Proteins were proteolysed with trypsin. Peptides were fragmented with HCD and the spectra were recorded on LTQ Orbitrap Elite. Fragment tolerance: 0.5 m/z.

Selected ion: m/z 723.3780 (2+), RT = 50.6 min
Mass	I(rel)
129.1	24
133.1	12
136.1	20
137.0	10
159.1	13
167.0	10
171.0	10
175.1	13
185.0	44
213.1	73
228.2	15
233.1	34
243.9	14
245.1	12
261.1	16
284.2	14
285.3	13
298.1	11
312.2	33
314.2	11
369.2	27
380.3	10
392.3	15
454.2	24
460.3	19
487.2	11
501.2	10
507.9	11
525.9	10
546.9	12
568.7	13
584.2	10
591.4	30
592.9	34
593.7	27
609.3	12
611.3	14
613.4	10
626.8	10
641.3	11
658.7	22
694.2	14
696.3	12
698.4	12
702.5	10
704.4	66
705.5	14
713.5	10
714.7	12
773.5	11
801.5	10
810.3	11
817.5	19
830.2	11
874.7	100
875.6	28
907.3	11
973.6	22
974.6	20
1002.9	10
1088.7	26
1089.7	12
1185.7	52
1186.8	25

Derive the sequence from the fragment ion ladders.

Neutral mass 1444.741 Da (precursor m/z 723.3780, 2+).

Stepping through the y ions from the C-terminus, beginning from water plus a proton (19.018):
y1 175.1: +156.1 = R
y 460.3: +285.2 = a gap that could be E + R, or V + W
y 591.4: +131.1 = M
y 704.4: +113.0 = L/I
y 817.5: +113.1 = L/I
y 874.7: +57.2 = G
y 973.6: +98.9 = V
y 1088.7: +115.1 = D
y 1185.7: +97.0 = P
MH+ - last y ion: 260.0 = a gap that could be E + M, or F + L/I, or L/I + M(+15.99), or P + Y

Partial sequence: {260.0}PDVGLLM{285.2}R. Read L as L or I.

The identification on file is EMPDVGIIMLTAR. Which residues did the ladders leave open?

260.0 Da is EM, whose residues add up to 260.083.
285.2 Da is LTA, whose residues add up to 285.169.
Peptide mass: 1444.742 Da (calculated).

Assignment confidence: firm, 99%
Peak identities:
y8 874.7
y6 704.4
y11 1185.7
a2 233.1
y5 591.4
y8 13C 875.6
y10 1088.7
y11 13C 1186.8
y9 973.6
y4 460.3
y7 817.5
b2 261.1
y2-18 228.2
y6 13C 705.5
b6-18 611.3
y1 175.1
p-18^2 714.7
y10 13C 1089.7